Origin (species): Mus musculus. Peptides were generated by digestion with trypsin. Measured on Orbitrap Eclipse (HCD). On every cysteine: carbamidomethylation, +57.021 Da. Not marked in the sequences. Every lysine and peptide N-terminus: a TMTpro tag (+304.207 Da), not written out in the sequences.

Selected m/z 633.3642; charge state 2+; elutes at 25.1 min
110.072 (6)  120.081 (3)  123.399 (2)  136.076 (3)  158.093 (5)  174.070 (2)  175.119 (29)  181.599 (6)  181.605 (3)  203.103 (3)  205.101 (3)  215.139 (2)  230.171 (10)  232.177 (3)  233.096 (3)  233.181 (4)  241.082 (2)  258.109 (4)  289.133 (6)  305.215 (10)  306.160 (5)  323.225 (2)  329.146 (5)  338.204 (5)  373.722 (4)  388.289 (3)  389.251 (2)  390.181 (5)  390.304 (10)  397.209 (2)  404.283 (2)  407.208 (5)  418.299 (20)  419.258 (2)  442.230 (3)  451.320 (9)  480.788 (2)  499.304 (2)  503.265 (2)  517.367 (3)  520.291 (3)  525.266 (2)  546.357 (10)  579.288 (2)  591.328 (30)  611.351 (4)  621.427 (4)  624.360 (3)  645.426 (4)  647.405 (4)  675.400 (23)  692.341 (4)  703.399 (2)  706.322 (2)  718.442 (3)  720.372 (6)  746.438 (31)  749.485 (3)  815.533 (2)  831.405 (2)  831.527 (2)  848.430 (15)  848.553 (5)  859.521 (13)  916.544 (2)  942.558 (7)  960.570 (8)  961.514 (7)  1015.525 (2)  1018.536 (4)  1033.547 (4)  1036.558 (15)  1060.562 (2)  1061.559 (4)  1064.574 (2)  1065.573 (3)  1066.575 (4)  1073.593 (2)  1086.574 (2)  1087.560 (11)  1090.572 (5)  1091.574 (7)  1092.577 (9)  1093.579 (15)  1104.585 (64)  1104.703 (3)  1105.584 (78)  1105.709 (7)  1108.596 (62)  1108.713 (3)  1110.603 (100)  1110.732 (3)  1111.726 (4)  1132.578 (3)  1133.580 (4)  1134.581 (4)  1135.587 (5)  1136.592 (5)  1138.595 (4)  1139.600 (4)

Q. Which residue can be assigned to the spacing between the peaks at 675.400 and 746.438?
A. Difference 71.038, in line with alanine (A) (residue mass 71.037).

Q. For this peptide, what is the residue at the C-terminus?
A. R = arginine.

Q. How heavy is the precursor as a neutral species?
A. 1264.714 Da. Working: subtract the proton mass 1.00728 from the m/z, then multiply by 2.

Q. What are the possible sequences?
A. LQEALTMR
Match confidence: 99%

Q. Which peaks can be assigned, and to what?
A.
158.093	y1-17
175.119	y1
289.133	y2-17
305.215	whole tag
306.160	y2
329.146	QEA internal
390.181	y3-17
390.304	a1
407.208	y3
418.299	b1
442.230	QEAL internal
503.265	y4-17
520.291	y4
546.357	b2
591.328	y5
624.360	p-18^2
647.405	a3
675.400	b3
718.442	a4
720.372	y6
746.438	b4
831.405	y7-17
831.527	a5
848.430	y7
859.521	b5
942.558	b6-18
960.570	b6
1073.593	b7-18

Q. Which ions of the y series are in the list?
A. y1, y2, y3, y4, y5, y6 and y7.

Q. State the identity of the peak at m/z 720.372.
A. Ion y6 is the peak at m/z 720.372: the last 6 residues (EALTMR), charge 1+.